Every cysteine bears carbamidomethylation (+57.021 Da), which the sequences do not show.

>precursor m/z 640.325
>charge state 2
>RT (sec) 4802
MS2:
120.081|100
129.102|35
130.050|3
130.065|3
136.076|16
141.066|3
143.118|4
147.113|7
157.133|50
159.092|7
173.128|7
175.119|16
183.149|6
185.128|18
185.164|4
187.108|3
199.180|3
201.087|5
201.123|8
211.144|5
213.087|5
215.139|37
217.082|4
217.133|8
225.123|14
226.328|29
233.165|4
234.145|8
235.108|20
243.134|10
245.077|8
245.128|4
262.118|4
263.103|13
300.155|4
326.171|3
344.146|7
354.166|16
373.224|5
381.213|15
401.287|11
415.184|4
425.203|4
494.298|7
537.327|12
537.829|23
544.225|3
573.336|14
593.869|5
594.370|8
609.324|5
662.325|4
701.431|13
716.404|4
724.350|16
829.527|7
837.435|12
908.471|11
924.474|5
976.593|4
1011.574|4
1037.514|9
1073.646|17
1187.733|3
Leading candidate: ELEALDDIFSK
Confidence: 99%
Elemental formula: C57H90N12O21
Calculated mass: 1278.6343 Da
Protein: Neudesin (Nenf, Q6IUR5)
Protein positions: 120-130
Organism: Rattus norvegicus
Precursor neutral mass: 1278.635 Da
Order not fixed by the main ion series: E1-L2
Assignments:
y1	147.113
y2	234.145
y3	381.213
y4	494.298
y5	609.324
y6	724.350
y7	837.435
y8	908.471
y9	1037.514
b2	243.134
y1-H2O	129.102
b2-H2O	225.123
b3-H2O	354.166
b4-H2O	425.203
a2	215.139
ALD internal	300.155
LDD internal	344.146
ALDD internal	415.184
imm. F	120.081
Apparently also in the isolation window: ALFDFNGNDEEDLPFKKGDILR, charge 4, m/z 639.07; its peaks: y1 175.119, b2 185.128, y3 401.287, y5 573.336, y6 701.431, y7 829.527, y8 976.593, y9 1073.646

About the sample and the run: Sample species: Rattus norvegicus. Peptides were generated by digestion with trypsin. The mass spectrometer was Orbitrap Exploris 480.